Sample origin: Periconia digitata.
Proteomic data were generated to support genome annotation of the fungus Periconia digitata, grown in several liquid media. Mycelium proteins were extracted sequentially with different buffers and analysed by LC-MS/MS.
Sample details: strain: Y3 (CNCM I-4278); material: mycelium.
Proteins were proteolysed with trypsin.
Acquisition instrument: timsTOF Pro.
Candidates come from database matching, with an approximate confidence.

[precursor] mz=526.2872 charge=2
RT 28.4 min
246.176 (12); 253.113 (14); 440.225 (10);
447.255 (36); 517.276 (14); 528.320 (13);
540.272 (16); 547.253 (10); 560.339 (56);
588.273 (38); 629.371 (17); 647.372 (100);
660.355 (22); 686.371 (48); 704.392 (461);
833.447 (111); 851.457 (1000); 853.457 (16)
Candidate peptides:
1) SIFGSLGGSVK (0.99)
Mods: none | Molecular formula: C47H78N12O15 | Bonds covered: 5 of 10 | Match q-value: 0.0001 | Protein: PH domain-containing protein (PDIGIT_LOCUS1095, A0A9W4U303) | Protein positions: 575-585 | Taxon: Periconia digitata | Neutral mass: 1050.560 Da | Peptide ends: one end was not made by the enzyme
Fragment ions:
y9	851.46
y8	704.39
y9-H2O	833.45
y7	647.37
y6	560.34
y5	447.26